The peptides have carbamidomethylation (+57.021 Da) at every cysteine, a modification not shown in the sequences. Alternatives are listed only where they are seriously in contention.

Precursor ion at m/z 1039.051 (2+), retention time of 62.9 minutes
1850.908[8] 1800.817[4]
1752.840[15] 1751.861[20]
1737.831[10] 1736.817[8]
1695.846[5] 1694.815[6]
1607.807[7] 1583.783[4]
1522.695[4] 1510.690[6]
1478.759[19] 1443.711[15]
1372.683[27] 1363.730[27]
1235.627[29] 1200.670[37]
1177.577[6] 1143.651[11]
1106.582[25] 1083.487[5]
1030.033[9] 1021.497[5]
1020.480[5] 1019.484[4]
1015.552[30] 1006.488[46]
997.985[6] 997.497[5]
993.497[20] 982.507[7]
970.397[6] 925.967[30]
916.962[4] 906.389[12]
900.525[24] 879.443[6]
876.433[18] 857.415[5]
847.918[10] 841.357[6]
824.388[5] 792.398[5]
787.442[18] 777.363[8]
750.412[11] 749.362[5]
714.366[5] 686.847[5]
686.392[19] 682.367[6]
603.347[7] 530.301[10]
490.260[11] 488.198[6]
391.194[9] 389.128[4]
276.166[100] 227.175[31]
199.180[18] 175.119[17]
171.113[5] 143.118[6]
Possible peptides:
1) LLVGSEDYGKDLTGVQNLR (confidence 99%)
Modifications: none | Calculated mass: 2076.0851 Da | Explained intensity: 46% | Bonds covered: 15 of 18 | Precursor neutral mass: 2076.087 Da | Residues the ladder does not order: G14-V15, Q16-L18
Peak assignments:
- 175.119: y1
- 199.180: a2
- 227.175: b2
- 389.128: internal-GSED
- 530.301: y4
- 682.367: y12^2+
- 686.392: y6
- 714.366: b7
- 787.442: y7
- 847.918: y15^2+
- 876.433: y16^2+
- 900.525: y8
- 916.962: y17-H2O^2+
- 925.967: y17^2+
- 982.507: y18^2+
- 1015.552: y9
- 1030.033: precursor-H2O^2+
- 1143.651: y10
- 1177.577: b11
- 1200.670: y11
- 1363.730: y12
- 1478.759: y13
- 1607.807: y14
- 1694.815: y15
- 1751.861: y16
- 1850.908: y17
Probable second peptide in the scan: GLEEGM[+15.9949]AHEINEFIVDTR (2+, m/z 1038.49): b2 171.113, y2 276.166, y3 391.194, y4 490.260, y5 603.347, y6 750.412, b9 970.397, y8 993.497, y9 1106.582, y10 1235.627, y11 1372.683, b16 1800.817

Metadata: Organism(s): Dreissena polymorpha. The digest was prepared with trypsin. The peptides were measured on Q Exactive.